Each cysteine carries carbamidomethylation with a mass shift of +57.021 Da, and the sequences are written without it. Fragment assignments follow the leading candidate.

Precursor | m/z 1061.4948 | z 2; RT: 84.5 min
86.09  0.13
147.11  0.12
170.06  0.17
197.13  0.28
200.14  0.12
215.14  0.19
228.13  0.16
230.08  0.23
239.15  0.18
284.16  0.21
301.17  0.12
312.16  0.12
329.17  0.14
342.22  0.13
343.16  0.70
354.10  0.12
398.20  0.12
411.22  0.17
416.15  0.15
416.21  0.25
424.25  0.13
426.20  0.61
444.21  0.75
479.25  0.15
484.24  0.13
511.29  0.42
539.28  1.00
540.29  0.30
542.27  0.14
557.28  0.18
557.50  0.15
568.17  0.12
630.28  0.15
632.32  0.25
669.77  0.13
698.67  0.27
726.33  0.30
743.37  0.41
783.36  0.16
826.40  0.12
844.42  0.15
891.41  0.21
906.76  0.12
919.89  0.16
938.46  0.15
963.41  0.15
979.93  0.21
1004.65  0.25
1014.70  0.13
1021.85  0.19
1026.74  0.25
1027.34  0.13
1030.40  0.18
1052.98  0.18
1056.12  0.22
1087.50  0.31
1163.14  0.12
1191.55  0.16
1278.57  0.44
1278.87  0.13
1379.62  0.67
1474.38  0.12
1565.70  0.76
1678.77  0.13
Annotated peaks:
86.09: Imm-L/I
197.13: int. LT-18
200.14: int. NL-28
215.14: int. LT
228.13: int. NL
230.08: b2
343.16: b3
416.21: a4
426.20: b4-18
444.21: b4
539.28: b5-18
632.32: y6
726.33: b6-17
743.37: b6
783.36: y14^2
826.40: b7-18
844.42: b7
938.46: y17-17^2
1052.98: p-17^2
1191.55: y11
1278.57: y12
1379.62: y13
1565.70: y14
1678.77: y15
Peptide call: DNLTLWTSDITDDAGDEIK, good
Mods: none; Calculated monoisotopic mass: 2120.9750 Da; Mass error: +0.0 ppm; Explained intensity: 55%; Cleavages seen: 8 of 18; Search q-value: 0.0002; Protein match: 14-3-3 protein 4 (L484_008661, W9RXJ7); Protein positions: 331-349; Order not fixed by the main ion series: D1-N2, D9-D13, A14-K19

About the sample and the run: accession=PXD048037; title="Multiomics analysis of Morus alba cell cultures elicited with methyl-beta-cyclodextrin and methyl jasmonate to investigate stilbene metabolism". The sample was obtained from Morus alba. Recorded for this sample: material: suspension culture cells; extract: total protein, phenol extraction, tryptic digest. Proteins were subjected to digestion with trypsin. Run on 6550 iFunnel Q-TOF LC/MS, fragmented with CID.